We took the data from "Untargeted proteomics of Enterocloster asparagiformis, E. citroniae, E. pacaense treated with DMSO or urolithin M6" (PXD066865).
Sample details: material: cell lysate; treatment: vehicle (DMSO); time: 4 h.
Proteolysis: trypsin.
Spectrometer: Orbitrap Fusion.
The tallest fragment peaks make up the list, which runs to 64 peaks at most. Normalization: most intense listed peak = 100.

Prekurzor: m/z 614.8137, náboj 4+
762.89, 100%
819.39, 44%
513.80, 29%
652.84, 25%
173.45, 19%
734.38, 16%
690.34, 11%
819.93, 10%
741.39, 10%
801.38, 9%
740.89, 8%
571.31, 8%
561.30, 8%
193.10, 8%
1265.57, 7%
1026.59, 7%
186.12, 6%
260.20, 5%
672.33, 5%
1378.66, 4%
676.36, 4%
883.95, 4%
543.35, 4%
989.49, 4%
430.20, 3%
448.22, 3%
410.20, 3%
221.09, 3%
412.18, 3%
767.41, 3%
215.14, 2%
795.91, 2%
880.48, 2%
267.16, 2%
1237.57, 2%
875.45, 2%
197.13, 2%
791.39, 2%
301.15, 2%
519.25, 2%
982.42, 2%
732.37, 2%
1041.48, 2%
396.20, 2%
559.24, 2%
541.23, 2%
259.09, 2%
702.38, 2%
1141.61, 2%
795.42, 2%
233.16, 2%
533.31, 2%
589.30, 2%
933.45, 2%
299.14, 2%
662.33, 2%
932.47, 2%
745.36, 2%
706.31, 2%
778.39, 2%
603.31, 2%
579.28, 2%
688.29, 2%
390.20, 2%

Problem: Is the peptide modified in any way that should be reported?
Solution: Nope.

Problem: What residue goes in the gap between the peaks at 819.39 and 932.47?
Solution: The observed gap, 113.08, agrees with the residue mass of leucine or isoleucine (L/I), 113.08.

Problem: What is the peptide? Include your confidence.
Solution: DGKFIEEIGYYDPTREPSVIK (0.99)

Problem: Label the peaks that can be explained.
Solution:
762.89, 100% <y13^2+>
819.39, 44% <b7>
513.80, 29% <y9^2+>
652.84, 25% <y11^2+>
173.45, 19% <?>
734.38, 16% <y12^2+>
690.34, 11% <b6>
819.93, 10% <?>
741.39, 10% <?>
801.38, 9% <b7-H2O>
740.89, 8% <?>
571.31, 8% <y10^2+>
561.30, 8% <b5>
193.10, 8% <internal-GY-CO>
1265.57, 7% <?>
1026.59, 7% <y9>
186.12, 6% <internal-GK>
260.20, 5% <y2>
672.33, 5% <b6-H2O>
1378.66, 4% <?>
676.36, 4% <?>
883.95, 4% <y15^2+>
543.35, 4% <y5>
989.49, 4% <b9>
430.20, 3% <?>
448.22, 3% <b4>
410.20, 3% <b7^2+>
221.09, 3% <internal-GY>
412.18, 3% <?>
767.41, 3% <?>
215.14, 2% <y4-NH3^2+>
795.91, 2% <?>
880.48, 2% <?>
267.16, 2% <?>
1237.57, 2% <?>
875.45, 2% <?>
197.13, 2% <?>
791.39, 2% <a7>
301.15, 2% <b3>
519.25, 2% <internal-FIEE>
982.42, 2% <?>
732.37, 2% <?>
1041.48, 2% <?>
396.20, 2% <?>
559.24, 2% <?>
541.23, 2% <?>
259.09, 2% <internal-EE>
702.38, 2% <?>
1141.61, 2% <y10>
795.42, 2% <?>
233.16, 2% <?>
533.31, 2% <?>
589.30, 2% <?>
933.45, 2% <?>
299.14, 2% <?>
662.33, 2% <?>
932.47, 2% <b8>
745.36, 2% <?>
706.31, 2% <?>
778.39, 2% <?>
603.31, 2% <?>
579.28, 2% <?>
688.29, 2% <?>
390.20, 2% <internal-FIE>
Further peaks fit a co-eluting peptide: RFIQMYSDVVMEVPK, 3+, precursor 614.65. Ions: y5 603.31, b5 676.36, y6 702.38, b8 1041.48